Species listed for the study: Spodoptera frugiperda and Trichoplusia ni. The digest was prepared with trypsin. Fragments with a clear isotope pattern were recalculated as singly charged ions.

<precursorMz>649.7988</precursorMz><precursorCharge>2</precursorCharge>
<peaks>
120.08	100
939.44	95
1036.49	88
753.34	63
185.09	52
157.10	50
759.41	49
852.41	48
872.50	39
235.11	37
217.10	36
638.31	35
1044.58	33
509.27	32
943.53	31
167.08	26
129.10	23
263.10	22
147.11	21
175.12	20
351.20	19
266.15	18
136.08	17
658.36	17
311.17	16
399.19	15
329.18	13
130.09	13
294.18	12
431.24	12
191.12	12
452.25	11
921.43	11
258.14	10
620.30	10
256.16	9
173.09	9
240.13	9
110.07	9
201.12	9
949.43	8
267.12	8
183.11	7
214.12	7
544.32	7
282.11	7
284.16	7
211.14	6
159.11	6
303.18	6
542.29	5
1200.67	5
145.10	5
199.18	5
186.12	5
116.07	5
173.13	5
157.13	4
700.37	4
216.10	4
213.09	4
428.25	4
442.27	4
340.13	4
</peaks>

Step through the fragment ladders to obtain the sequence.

The precursor is at m/z 649.7988, its charge is 2+, and its neutral mass is 1297.583 Da.

y ions in order from the C-terminus, measured from water plus a proton (19.018):
y1 147.11: +128.09 = K
y2 294.18: +147.07 = F
y3 351.20: +57.02 = G
y4 452.25: +101.05 = T
y5 509.27: +57.02 = G
y6 638.31: +129.04 = E
y7 753.34: +115.03 = D
y8 852.41: +99.07 = V
y9 939.44: +87.03 = S
y10 1036.49: +97.05 = P
Last y -> MH+ (whole peptide): 262.10 = perhaps D + F, or M + M (order unknown)

That gives [262.10 Da]PSVDEGTGFK; these steps do not settle the rest.

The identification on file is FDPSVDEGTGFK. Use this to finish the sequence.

FD weighs 262.095, for the gap of 262.10.
Total: 1297.583 Da calculated, 1297.583 Da from the precursor.

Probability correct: 99%
Peaks accounted for: F immonium at 120.08; y1-H2O at 129.10; y1-NH3 at 130.09; y1 at 147.11; int PS-CO at 157.10; int PS-H2O at 167.08; int PS at 185.09; int DP at 213.09; int GTG at 216.10; a2 at 235.11; b2 at 263.10; int PSV-H2O at 266.15; int PSV at 284.16; y2 at 294.18; y3 at 351.20; int DPSV at 399.19; y4 at 452.25; y5 at 509.27; y6-H2O at 620.30; y6 at 638.31; y7 at 753.34; y8 at 852.41; y9-H2O at 921.43; y9 at 939.44; y10 at 1036.49